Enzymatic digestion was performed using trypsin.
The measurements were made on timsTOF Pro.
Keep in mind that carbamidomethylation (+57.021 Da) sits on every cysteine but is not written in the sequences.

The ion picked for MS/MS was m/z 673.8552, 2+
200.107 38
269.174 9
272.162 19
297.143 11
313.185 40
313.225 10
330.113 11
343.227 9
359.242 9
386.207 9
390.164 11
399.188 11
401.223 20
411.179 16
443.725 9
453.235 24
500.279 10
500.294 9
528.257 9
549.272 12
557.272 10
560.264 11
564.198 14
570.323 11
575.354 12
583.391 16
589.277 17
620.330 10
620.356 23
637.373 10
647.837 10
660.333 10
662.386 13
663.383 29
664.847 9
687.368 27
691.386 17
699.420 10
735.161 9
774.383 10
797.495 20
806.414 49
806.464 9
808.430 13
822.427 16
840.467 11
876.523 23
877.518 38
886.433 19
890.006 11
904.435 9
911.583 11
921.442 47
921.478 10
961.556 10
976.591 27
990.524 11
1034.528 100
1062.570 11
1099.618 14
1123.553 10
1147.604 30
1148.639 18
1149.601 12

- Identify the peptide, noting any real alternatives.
  1. AQILDDAFNLAR, probability 0.99

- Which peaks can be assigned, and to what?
  313.185 = b3, 359.242 = y3, 620.356 = y5, 664.847 = prec-18^2+, 691.386 = y6, 806.414 = y7, 921.442 = y8, 1034.528 = y9, 1147.604 = y10

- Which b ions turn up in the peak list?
  b3.